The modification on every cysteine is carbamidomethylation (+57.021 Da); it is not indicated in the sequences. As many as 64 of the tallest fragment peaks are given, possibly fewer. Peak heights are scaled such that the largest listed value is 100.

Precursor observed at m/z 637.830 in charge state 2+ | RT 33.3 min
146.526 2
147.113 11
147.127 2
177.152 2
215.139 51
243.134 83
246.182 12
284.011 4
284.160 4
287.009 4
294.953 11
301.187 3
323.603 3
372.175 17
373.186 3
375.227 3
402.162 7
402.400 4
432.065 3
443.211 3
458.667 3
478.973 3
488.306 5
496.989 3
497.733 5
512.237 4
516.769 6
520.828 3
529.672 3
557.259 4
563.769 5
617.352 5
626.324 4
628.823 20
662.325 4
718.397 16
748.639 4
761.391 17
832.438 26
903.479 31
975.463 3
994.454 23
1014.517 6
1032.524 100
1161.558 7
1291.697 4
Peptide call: LEEANTELEVK (prob. 0.99)
Modified residues: none | Formula: C54H91N13O22 | Intensity explained: 74% | Cleavages seen: 10 of 10 | Protein match: Keratin, type I cytoskeletal 17 (KRT17, Q04695) | Precursor neutral mass: 1273.645 Da
What each peak is: 1032.524 -> y9 | 243.134 -> b2 | 215.139 -> a2 | 903.479 -> y8 | 832.438 -> y7 | 628.823 -> precursor-H2O 2+ | 372.175 -> b3 | 718.397 -> y6 | 246.182 -> y2 | 147.113 -> y1 | 1161.558 -> y10 | 1014.517 -> y9-H2O | 516.769 -> y9 2+ | 617.352 -> y5 | 488.306 -> y4 | 557.259 -> b5 | 443.211 -> b4 | 375.227 -> y3

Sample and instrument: Biological source: Homo sapiens. The method of fragmentation was HCD.